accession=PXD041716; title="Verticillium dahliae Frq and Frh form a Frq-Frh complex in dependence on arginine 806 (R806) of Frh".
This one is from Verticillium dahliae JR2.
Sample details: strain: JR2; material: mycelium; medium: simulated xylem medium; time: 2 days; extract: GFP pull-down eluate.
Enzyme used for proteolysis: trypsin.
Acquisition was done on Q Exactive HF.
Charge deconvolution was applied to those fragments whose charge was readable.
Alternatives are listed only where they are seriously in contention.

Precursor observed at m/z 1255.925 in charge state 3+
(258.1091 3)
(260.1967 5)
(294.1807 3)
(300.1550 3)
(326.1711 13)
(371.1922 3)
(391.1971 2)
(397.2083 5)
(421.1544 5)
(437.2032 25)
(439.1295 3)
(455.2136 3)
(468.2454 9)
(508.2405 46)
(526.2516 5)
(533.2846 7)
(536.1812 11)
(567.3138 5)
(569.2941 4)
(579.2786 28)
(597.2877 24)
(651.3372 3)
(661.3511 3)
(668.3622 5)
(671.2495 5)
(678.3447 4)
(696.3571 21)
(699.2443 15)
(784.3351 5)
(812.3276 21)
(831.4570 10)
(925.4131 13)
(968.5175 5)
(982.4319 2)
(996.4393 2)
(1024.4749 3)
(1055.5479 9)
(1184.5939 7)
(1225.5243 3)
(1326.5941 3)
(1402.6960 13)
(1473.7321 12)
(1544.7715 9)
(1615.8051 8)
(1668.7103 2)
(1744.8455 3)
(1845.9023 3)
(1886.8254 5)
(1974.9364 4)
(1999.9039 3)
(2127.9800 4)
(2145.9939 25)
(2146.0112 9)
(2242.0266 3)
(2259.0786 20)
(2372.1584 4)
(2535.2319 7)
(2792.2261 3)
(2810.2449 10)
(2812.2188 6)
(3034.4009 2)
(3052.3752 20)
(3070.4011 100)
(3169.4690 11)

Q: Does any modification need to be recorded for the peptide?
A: Yes, the peptide is modified: carbamidomethylation on C10.

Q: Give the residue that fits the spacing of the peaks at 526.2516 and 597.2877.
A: The difference is 71.0361, which corresponds to alanine (A), residue mass 71.0371.

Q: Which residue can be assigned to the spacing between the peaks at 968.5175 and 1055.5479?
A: gap=87.0304; residue=serine (S); residue mass=87.0320

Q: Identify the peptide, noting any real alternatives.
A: EPLDAAVPYC(cam)DYIIGNETEAAAFAESHGLQSADLK
Conf.: almost certain, 99%
Other possibilities: nothing close

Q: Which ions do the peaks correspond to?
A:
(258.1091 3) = int. DAA
(260.1967 5) = y2
(294.1807 3) = n/a
(300.1550 3) = int. LDA
(326.1711 13) = int. PLD
(371.1922 3) = int. LDAA
(391.1971 2) = n/a
(397.2083 5) = int. PLDA
(421.1544 5) = int. PYC(cam)
(437.2032 25) = b4-H2O
(439.1295 3) = int. YC(cam)D
(455.2136 3) = b4
(468.2454 9) = int. PLDAA
(508.2405 46) = b5-H2O
(526.2516 5) = b5
(533.2846 7) = n/a
(536.1812 11) = int. PYC(cam)D
(567.3138 5) = int. PLDAAV
(569.2941 4) = a6
(579.2786 28) = b6-H2O
(597.2877 24) = b6
(651.3372 3) = n/a
(661.3511 3) = y6
(668.3622 5) = a7
(671.2495 5) = n/a
(678.3447 4) = b7-H2O
(696.3571 21) = b7
(699.2443 15) = int. PYC(cam)DY
(784.3351 5) = n/a
(812.3276 21) = int. PYC(cam)DYI
(831.4570 10) = y8
(925.4131 13) = n/a
(968.5175 5) = y9
(982.4319 2) = n/a
(996.4393 2) = n/a
(1024.4749 3) = n/a
(1055.5479 9) = y10
(1184.5939 7) = y11
(1225.5243 3) = n/a
(1326.5941 3) = n/a
(1402.6960 13) = y13
(1473.7321 12) = y14
(1544.7715 9) = y15
(1615.8051 8) = y16
(1668.7103 2) = n/a
(1744.8455 3) = y17
(1845.9023 3) = y18
(1886.8254 5) = n/a
(1974.9364 4) = y19
(1999.9039 3) = n/a
(2127.9800 4) = y21-H2O
(2145.9939 25) = n/a
(2146.0112 9) = y21
(2242.0266 3) = n/a
(2259.0786 20) = y22
(2372.1584 4) = y23
(2535.2319 7) = y24
(2792.2261 3) = n/a
(2810.2449 10) = n/a
(2812.2188 6) = n/a
(3034.4009 2) = n/a
(3052.3752 20) = y28-H2O
(3070.4011 100) = y28
(3169.4690 11) = y29